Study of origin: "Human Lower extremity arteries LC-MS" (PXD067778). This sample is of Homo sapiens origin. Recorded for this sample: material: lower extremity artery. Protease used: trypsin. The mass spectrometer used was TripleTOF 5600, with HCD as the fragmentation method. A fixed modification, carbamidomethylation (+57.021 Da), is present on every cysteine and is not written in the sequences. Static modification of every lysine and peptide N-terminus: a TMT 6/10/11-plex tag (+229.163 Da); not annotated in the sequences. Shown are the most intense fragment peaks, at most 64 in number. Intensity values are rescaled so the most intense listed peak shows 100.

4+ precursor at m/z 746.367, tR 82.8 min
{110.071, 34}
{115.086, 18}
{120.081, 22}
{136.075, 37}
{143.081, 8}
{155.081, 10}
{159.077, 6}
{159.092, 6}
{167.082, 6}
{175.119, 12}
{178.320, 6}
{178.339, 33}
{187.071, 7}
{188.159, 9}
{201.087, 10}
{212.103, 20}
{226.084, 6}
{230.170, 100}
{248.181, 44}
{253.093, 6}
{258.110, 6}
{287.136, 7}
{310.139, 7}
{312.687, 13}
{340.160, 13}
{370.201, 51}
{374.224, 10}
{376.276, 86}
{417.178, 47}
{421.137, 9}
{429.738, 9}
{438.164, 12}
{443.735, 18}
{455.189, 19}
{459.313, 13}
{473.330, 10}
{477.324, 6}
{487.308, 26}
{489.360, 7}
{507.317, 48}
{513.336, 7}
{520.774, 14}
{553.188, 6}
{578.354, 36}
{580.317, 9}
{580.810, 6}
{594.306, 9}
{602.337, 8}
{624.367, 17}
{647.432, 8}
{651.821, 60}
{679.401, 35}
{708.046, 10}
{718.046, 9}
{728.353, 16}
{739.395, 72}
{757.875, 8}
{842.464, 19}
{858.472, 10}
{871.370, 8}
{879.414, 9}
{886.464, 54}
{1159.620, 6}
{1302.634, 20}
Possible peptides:
1. GSIHDFPGFDPNQDAEALYTAMK (90%)
Chemical formula: C128[13C]8H202N30[15N]2O41S
Calculated mass: 2981.4635 Da
Bond coverage: 13 of 22
From protein: Annexin A6 (ANXA6, P08133)
Residues: 12-34
Species: Homo sapiens
Observed mass: 2981.439 Da
Labelled peaks: 110.071 [Imm-H], 120.081 [Imm-F], 136.075 [Imm-Y], 155.081 [int. PG], 159.077 [int. DA-CO], 187.071 [int. DA], 201.087 [int. AE], 212.103 [int. PN], 230.170 [whole tag], 253.093 [int. HD], 312.687 [b4++], 340.160 [int. PNQ], 370.201 [b5++], 374.224 [b2], 376.276 [y1], 417.178 [int. DFPG], 443.735 [b6++], 455.189 [int. DPNQ], 459.313 [a3], 487.308 [b3], 507.317 [y2], 520.774 [b8++], 578.354 [y3], 594.306 [b9++], 624.367 [b4], 651.821 [b10++], 679.401 [y4], 739.395 [b5], 842.464 [y5], 858.472 [a6], 886.464 [b6], 1302.634 [b10]